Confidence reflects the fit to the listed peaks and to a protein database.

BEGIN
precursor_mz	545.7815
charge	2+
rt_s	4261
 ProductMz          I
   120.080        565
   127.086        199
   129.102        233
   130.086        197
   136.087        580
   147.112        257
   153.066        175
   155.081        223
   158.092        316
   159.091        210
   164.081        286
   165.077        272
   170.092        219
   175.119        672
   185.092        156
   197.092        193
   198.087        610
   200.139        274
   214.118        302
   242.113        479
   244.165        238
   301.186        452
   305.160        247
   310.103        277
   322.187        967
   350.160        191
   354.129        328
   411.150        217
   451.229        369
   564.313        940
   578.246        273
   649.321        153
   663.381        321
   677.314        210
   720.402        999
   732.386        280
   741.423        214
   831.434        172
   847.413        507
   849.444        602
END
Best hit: [+26.0157]-TNEGVIEFR
Posterior probability: 75%
Runners-up: something else (25%)
Precursor neutral mass: 1089.548 Da
Peak identities: y6 at 720.402, y2 at 322.187, y4 at 564.313, y1 at 175.119, y7 at 849.444, imm F at 120.080, b2 at 242.113, y3 at 451.229, b3-17 at 354.129, y5 at 663.381, y1-17 at 158.092, a2 at 214.118, y2-17 at 305.160, b4-17 at 411.150, y7-18 at 831.434

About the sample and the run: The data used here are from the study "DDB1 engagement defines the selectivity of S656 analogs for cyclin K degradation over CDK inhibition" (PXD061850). The sample was sourced from Homo sapiens. Sample details: strain: OCI-AML5; material: cells. Cleaved with trypsin. Tandem mass spectra were obtained on Q Exactive HF by means of HCD fragmentation.